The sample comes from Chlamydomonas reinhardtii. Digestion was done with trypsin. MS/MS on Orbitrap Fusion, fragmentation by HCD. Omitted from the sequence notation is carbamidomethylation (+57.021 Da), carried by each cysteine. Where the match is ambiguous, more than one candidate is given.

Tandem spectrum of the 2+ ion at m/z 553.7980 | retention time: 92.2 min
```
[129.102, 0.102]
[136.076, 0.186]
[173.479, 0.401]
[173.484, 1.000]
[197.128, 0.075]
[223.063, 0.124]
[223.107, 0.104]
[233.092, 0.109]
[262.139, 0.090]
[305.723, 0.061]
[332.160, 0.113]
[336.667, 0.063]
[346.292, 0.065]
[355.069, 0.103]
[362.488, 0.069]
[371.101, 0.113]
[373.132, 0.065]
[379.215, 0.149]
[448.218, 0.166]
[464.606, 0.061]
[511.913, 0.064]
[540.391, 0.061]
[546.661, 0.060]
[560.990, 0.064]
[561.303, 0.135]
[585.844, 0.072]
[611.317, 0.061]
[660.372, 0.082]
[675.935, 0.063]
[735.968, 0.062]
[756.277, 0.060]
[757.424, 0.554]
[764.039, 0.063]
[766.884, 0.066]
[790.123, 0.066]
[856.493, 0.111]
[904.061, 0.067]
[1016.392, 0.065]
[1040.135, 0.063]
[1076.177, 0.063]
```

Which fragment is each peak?
| m/z | ion |
|---|---|
| 262.139 | y2 +DK |
| 448.218 | y3 +W |
| 561.303 | y4 +L |
| 660.372 | y5 +V |
| 757.424 | y6 +P |
| 379.215 | y6(2+) |
| 856.493 | y7 +V |
| 129.102 | y1-H2O |
| 233.092 | b2-H2O |
| 332.160 | b3-H2O |
| 223.107 | a2 |
| 611.317 | internal-PVLWD |
| 136.076 | immonium Y |

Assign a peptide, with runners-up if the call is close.
YSVPVLWDK [very strong, 99%]

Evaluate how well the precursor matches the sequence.
The m/z calculates to 553.7977, so the error is +0.6 ppm.

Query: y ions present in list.
y2, y3, y4, y5, y6 and y7.

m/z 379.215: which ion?
The peak at m/z 379.215 belongs to y6(2+), i.e. the last 6 residues (PVLWDK), charge 2+.